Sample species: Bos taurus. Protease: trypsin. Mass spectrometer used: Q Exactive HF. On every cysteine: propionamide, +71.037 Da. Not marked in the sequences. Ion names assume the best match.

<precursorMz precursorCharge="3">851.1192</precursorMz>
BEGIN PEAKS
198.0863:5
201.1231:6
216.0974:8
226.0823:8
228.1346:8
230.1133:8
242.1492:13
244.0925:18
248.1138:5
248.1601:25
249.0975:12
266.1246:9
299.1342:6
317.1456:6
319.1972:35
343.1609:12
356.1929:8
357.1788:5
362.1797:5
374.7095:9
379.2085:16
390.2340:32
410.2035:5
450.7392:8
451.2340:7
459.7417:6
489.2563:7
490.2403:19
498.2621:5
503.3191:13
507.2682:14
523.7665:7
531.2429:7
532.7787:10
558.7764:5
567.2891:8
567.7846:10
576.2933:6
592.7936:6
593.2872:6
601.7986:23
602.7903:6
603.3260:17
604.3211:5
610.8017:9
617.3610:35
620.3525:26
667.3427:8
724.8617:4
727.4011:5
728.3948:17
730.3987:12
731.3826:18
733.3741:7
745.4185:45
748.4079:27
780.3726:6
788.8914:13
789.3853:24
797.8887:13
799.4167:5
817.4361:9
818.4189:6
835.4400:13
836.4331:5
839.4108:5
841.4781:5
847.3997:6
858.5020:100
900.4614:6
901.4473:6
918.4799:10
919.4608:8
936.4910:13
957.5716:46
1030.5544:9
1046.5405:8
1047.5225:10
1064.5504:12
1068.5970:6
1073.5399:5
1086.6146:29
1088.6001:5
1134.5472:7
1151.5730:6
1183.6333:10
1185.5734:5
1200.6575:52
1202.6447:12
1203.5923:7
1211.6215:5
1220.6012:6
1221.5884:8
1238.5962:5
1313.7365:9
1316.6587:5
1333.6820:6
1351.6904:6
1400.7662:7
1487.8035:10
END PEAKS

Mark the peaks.
- 248.1601: y(2)
- 319.1972: y(3)
- 390.2340: y(4)
- 503.3191: y(5)
- 617.3610: y(6)
- 745.4185: y(7)
- 858.5020: y(8)
- 957.5716: y(9)
- 1086.6146: y(10)
- 1200.6575: y(11)
- 1313.7365: y(12)
- 1400.7662: y(13)
- 1487.8035: y(14)
- 266.1246: b(2)
- 379.2085: b(3)
- 507.2682: b(4)
- 620.3525: b(5)
- 748.4079: b(6)
- 374.7095: b(6)^2+
- 835.4400: b(7)
- 936.4910: b(8)
- 1064.5504: b(9)
- 532.7787: b(9)^2+
- 1151.5730: b(10)
- 576.2933: b(10)^2+
- 1351.6904: b(12)
- 733.3741: b(13)^2+
- 797.8887: b(14)^2+
- 727.4011: y(7)-H2O
- 728.3948: y(7)-NH3
- 841.4781: y(8)-NH3
- 1068.5970: y(10)-H2O
- 1183.6333: y(11)-NH3
- 248.1138: b(2)-H2O
- 249.0975: b(2)-NH3
- 362.1797: b(3)-NH3
- 489.2563: b(4)-H2O
- 490.2403: b(4)-NH3
- 603.3260: b(5)-NH3
- 730.3987: b(6)-H2O
- 731.3826: b(6)-NH3
- 817.4361: b(7)-H2O
- 818.4189: b(7)-NH3
- 918.4799: b(8)-H2O
- 919.4608: b(8)-NH3
- 459.7417: b(8)-H2O^2+
- 1046.5405: b(9)-H2O
- 1047.5225: b(9)-NH3
- 523.7665: b(9)-H2O^2+
- 1134.5472: b(10)-NH3
- 567.2891: b(10)-H2O^2+
- 567.7846: b(10)-NH3^2+
- 1220.6012: b(11)-H2O
- 1221.5884: b(11)-NH3
- 610.8017: b(11)-H2O^2+
- 1333.6820: b(12)-H2O
- 667.3427: b(12)-H2O^2+
- 724.8617: b(13)-NH3^2+
- 788.8914: b(14)-H2O^2+
- 789.3853: b(14)-NH3^2+
- 198.0863: internal QS-H2O
- 201.1231: internal SL
- 216.0974: internal QS
- 226.0823: internal NE-H2O
- 228.1346: internal LN
- 230.1133: internal TQ
- 242.1492: internal LQ
- 244.0925: internal NE
- 299.1342: internal QST-H2O
- 317.1456: internal QST
- 343.1609: internal NEV
- 356.1929: internal IQN
- 357.1788: internal LNE

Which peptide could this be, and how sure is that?
QHLQIQSTQSSLNEVIQNLAATK - very strong, 99%